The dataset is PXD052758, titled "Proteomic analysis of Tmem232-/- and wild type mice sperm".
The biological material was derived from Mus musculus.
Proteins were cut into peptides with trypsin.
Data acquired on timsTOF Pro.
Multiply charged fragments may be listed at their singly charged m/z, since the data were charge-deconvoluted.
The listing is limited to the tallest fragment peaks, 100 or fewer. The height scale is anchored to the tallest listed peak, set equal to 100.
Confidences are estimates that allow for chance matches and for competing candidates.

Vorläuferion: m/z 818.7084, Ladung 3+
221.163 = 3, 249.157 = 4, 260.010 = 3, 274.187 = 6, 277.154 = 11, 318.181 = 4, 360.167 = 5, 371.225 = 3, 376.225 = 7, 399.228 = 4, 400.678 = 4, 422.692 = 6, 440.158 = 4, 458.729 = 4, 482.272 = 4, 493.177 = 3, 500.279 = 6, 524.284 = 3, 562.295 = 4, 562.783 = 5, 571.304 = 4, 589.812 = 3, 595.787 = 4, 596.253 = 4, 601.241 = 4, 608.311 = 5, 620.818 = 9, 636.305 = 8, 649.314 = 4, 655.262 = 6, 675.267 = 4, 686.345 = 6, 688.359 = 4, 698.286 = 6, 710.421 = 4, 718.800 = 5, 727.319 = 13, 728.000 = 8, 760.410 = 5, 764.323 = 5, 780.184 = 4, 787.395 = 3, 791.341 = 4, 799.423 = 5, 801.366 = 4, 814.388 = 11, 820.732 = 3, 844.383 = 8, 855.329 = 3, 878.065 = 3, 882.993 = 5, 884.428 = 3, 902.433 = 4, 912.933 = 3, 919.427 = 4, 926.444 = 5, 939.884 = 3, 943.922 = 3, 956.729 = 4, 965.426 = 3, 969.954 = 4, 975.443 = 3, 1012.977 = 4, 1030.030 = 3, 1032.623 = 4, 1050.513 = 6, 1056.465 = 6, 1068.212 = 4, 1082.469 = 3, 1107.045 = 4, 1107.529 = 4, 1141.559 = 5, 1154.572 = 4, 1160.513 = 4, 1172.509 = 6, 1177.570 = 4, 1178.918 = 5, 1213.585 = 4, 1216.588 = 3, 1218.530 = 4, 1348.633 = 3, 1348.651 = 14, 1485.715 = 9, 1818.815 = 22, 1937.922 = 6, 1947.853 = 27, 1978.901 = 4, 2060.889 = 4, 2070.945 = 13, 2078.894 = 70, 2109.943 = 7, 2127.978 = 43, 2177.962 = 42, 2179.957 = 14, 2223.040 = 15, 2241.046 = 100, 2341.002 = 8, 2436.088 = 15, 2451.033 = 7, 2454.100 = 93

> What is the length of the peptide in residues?
21 residues.

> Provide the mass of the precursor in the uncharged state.
From (m/z − 1.00728) × 3 we get 2453.103 Da.

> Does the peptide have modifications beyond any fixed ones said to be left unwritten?
No modification to report.

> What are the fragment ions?
m/z 274.187: y2
m/z 500.279: y4
m/z 686.345: y6
m/z 799.423: y7
m/z 1348.651: y12
m/z 1485.715: y13
m/z 844.383: y15++
m/z 1818.815: y16
m/z 1947.853: y17
m/z 2078.894: y18
m/z 2177.962: y19
m/z 2341.002: y20
m/z 277.154: b2
m/z 376.225: b3
m/z 636.305: b5
m/z 482.272: y4-H2O
m/z 965.426: y17-H2O++
m/z 2060.889: y18-H2O
m/z 249.157: a2
m/z 608.311: a5
m/z 2454.100: precursor

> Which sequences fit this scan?
LYVMEMSDHPGEHELGEPEVR
Confidence in the match: almost certain

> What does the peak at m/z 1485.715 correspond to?
The m/z 1485.715 peak is y13, meaning the last 13 residues (HPGEHELGEPEVR), charge 1+.

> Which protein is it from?
Probable carboxypeptidase X1 (Cpxm1, Q9Z100), residues 323 to 343.

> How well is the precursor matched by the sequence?
The mass error is +1.7 ppm, as the calculated m/z is 818.7070.

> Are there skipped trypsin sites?
Zero.